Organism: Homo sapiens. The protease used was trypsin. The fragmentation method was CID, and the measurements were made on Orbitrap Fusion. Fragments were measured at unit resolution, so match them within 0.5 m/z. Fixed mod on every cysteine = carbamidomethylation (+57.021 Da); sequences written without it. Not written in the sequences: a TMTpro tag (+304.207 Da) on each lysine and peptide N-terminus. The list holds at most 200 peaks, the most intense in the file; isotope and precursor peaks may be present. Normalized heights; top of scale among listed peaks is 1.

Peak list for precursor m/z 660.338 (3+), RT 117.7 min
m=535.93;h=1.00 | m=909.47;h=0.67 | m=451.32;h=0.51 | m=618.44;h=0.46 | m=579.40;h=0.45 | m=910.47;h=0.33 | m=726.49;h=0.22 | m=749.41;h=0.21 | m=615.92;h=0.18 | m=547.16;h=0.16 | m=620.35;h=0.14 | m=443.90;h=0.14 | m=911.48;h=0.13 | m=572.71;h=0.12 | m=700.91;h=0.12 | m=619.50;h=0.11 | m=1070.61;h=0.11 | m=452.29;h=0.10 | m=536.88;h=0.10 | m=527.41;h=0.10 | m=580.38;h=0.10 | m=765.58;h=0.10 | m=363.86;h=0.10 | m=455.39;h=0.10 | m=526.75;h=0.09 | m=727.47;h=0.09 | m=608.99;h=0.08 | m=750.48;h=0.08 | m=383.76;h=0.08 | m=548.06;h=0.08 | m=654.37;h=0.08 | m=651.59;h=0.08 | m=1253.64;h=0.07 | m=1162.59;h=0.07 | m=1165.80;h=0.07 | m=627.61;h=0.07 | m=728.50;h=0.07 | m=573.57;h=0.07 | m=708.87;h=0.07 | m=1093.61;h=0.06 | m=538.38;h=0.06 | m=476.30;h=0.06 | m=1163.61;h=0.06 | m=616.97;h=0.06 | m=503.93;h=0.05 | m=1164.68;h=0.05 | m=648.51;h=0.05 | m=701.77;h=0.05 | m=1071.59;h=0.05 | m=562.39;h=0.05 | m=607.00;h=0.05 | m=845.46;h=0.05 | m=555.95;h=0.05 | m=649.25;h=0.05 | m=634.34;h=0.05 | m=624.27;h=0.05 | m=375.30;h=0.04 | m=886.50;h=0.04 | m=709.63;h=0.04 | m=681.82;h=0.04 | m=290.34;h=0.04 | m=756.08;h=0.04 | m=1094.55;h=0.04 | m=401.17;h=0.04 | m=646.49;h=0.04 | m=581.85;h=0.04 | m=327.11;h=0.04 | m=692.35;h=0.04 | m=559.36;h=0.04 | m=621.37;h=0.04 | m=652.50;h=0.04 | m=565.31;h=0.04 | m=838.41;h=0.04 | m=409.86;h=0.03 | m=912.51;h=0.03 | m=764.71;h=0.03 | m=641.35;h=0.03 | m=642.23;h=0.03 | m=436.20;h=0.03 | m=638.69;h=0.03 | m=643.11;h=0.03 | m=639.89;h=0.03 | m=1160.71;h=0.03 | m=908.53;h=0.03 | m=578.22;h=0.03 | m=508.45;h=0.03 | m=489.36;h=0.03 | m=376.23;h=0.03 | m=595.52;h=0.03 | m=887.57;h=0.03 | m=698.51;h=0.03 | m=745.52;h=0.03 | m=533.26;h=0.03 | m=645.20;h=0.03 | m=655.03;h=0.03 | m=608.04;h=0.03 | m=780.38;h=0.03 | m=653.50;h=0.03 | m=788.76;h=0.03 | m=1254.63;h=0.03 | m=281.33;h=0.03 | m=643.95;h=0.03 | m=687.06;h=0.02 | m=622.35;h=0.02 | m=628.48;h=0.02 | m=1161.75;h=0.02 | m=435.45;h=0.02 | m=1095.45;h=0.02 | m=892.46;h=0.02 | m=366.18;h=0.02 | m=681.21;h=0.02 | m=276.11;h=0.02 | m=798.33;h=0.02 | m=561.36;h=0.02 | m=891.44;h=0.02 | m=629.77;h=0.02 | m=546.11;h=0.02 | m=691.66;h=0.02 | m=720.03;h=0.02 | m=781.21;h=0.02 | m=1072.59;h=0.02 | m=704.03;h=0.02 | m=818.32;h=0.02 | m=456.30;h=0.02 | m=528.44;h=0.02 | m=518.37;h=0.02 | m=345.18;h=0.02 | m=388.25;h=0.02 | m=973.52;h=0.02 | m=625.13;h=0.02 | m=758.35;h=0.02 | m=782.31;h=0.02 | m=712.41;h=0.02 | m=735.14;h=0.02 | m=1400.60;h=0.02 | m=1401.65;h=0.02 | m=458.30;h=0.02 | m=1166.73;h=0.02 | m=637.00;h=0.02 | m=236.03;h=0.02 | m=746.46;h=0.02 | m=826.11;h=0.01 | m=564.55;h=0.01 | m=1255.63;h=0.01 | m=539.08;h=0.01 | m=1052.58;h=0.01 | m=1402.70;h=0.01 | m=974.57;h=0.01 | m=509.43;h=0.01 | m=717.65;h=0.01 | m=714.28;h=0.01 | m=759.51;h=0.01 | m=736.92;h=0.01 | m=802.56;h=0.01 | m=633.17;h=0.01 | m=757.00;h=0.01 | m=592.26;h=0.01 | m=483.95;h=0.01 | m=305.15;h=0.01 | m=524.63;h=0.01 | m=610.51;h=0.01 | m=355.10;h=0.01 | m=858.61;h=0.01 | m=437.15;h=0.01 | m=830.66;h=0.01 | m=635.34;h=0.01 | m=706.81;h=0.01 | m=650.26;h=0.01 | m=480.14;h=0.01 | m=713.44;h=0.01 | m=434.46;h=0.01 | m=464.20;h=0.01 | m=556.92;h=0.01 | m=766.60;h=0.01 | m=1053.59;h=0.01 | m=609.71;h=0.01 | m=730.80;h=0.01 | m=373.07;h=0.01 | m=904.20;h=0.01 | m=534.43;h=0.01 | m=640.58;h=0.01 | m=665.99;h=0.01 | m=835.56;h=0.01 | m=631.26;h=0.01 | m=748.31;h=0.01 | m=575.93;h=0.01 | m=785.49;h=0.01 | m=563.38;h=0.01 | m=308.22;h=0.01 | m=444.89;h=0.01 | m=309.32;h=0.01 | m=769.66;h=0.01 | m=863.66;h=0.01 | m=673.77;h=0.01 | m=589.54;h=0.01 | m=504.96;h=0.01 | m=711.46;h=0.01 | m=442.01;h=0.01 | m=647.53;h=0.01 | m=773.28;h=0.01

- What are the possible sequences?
  ALEMCPSCFQK
Match probability: 0.99

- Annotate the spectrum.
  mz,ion
451.32,y1
579.40,y2
726.49,y3
363.86,y3++
886.50,y4
443.90,y4++
1070.61,y6
535.93,y6++
615.92,y7++
489.36,b2
618.44,b3
749.41,b4
909.47,b5
455.39,b5++
1093.61,b7
547.16,b7++
1253.64,b8
700.91,b9++
561.36,y2-H2O
562.39,y2-NH3
452.29,y1 M+1
563.38,y2-NH3 M+1
580.38,y2 M+1
619.50,b3 M+1
727.47,y3 M+1
750.48,b4 M+1
887.57,y4 M+1
910.47,b5 M+1
1071.59,y6 M+1
1094.55,b7 M+1
1254.63,b8 M+1

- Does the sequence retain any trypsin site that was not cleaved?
  Zero.

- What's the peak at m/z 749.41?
  At m/z 749.41: b4, corresponding to the first 4 residues (ALEM), charge 1+.

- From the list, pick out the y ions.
  y1, y2, y3, y4, y6 and y7.

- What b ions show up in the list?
  b2, b3, b4, b5, b7, b8 and b9.